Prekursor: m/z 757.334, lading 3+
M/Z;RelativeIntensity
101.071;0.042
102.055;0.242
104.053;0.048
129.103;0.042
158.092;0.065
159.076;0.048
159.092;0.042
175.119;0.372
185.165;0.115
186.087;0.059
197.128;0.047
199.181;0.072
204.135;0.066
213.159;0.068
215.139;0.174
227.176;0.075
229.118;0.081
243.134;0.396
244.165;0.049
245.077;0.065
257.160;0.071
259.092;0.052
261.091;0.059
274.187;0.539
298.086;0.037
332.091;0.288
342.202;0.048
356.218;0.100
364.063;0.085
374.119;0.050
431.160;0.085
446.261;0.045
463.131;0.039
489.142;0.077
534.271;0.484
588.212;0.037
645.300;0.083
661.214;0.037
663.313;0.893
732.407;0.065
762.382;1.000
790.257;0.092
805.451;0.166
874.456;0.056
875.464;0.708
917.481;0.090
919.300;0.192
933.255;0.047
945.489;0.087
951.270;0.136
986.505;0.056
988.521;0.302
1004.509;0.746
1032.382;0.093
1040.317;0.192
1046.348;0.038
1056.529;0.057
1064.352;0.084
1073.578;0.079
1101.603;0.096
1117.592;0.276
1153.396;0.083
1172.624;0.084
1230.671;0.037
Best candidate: C[+71.0371]DM[+31.9898]VDDEELLELVEMEVR (35%)
Precursor neutral mass: 2268.980 Da
Peaks accounted for: Imm-E = 102.06, Imm-M = 104.05, y1-NH3 = 158.09, y1 = 175.12, LV-CO internal = 185.17, LL-CO internal = 199.18, LV internal = 213.16, EL-CO internal = 215.14, LL internal = 227.18, VE internal = 229.12, EL internal = 243.13, DE internal = 245.08, y2-NH3 = 257.16, EE internal = 259.09, EM internal = 261.09, y2 = 274.19, ELV internal = 342.20, ELL internal = 356.22, DEE internal = 374.12, y4 = 534.27, y5-H2O = 645.30, y5 = 663.31, y6 = 762.38, y7 = 875.46, y8-H2O = 986.51, y8 = 1004.51, b8 = 1040.32, y9 = 1117.59, b9 = 1153.40, y10 = 1230.67

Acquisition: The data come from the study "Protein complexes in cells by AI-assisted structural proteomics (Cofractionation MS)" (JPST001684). The origin of the sample is Bacillus subtilis subsp. subtilis str. 168. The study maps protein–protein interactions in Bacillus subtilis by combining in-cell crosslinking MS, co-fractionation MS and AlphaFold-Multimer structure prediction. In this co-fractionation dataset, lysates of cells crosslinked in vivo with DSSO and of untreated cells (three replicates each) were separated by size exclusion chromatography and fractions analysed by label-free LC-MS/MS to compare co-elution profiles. Recorded for this sample: strain: 168. Proteins were subjected to digestion with trypsin. Acquisition instrument: Q Exactive.